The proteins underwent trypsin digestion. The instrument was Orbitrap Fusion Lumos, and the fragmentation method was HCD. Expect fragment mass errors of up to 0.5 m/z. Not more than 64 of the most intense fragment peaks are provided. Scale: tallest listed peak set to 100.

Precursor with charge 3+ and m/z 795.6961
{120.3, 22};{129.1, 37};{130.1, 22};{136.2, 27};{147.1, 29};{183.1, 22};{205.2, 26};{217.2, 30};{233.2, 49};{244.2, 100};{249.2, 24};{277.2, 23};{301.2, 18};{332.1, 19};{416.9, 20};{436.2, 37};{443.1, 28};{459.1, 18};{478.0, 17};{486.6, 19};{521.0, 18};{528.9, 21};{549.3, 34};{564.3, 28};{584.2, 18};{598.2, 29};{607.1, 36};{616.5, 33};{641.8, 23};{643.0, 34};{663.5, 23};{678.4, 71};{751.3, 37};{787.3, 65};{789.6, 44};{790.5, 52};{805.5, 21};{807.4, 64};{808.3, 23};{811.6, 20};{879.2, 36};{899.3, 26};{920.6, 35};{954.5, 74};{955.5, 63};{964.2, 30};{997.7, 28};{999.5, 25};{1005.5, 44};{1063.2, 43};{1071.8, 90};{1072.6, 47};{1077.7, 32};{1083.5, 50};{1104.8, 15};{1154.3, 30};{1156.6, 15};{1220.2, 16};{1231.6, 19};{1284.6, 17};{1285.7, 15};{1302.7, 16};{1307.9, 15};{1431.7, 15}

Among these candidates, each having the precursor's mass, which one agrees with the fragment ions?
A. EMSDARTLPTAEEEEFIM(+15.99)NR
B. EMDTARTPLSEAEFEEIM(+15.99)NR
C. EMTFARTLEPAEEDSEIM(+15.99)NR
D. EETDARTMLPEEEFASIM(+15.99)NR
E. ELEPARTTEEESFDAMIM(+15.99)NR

The answer is EMDTARTPLSEAEFEEIM(+15.99)NR, option B. b and y ion matches: 10 for A, 18 for B, 4 for C, 4 for D and 7 for E.

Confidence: almost certain, 99%
Fragment annotation: 233.2 a2 | 436.2 y3 | 459.1 b4-H2O | 478.0 y7++ | 549.3 y4 | 616.5 b11++ | 678.4 y5 | 807.4 y6 | 808.3 y6 isotope | 954.5 y7 | 1005.5 y17++ | 1063.2 y18++ | 1083.5 y8 | 1231.6 b11 | 1284.6 b12-H2O | 1285.7 b12-H2O isotope | 1302.7 b12 | 1431.7 b13